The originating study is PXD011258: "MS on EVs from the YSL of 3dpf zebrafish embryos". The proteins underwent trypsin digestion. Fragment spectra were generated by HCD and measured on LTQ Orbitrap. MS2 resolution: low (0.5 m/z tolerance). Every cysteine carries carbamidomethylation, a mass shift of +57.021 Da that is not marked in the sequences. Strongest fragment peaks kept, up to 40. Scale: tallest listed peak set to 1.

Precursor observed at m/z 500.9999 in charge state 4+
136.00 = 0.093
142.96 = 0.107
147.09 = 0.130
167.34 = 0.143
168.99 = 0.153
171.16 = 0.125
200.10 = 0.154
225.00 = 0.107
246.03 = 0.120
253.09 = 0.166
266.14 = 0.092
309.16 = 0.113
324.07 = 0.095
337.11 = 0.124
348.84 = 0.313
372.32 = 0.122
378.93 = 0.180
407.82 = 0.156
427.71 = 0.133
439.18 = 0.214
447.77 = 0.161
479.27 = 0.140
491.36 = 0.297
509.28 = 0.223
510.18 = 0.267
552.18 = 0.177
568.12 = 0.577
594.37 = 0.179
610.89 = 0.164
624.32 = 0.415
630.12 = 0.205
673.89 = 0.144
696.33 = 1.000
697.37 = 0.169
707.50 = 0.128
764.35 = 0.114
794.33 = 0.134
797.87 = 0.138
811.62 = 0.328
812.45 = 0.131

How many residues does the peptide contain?
Residues: 21.

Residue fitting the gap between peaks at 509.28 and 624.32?
Delta = 115.04; match: aspartate (D) (residue mass 115.03).

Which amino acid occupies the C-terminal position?
Lysine, i.e. K.

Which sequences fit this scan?
PPAAATDTAADAHDPARPGAK, 99%

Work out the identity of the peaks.
- y1, 147.09
- y2-H2O, 200.10
- b3, 266.14
- b4, 337.11
- y7 2+, 348.84
- y4, 372.32
- b6-H2O, 491.36
- b6, 509.28
- y10 2+ or y5-H2O, 510.18
- y11 2+, 568.12
- b7, 624.32
- y7, 696.33
- y7 isotope, 697.37
- y8-NH3, 794.33
- y16 2+, 797.87
- y8, 811.62
- y8 isotope, 812.45